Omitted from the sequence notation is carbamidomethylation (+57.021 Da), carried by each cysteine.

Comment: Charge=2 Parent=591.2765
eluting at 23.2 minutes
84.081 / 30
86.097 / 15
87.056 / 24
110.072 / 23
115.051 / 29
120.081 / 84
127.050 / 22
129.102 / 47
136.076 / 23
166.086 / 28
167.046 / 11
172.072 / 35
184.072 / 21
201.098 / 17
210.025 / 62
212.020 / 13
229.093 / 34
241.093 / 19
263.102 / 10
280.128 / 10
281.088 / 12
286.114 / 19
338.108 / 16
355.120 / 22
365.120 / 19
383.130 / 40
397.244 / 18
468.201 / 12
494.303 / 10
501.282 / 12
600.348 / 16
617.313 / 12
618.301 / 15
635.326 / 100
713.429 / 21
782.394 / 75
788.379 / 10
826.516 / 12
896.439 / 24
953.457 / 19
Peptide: GGNFGGGGGNFGR(me2)
Certainty: long shot, 25%
Alternative assignments: none in contention
Labelled peaks:
87.056 → a2
115.051 → b2
120.081 → Imm-F
172.072 → internal GGG
201.098 → a3
229.093 → b3
286.114 → internal GGGN
618.301 → y6-NH3
635.326 → y6
953.457 → y10

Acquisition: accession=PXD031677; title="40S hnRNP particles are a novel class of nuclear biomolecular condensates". The biological material was derived from Homo sapiens. Protease for the digest: trypsin.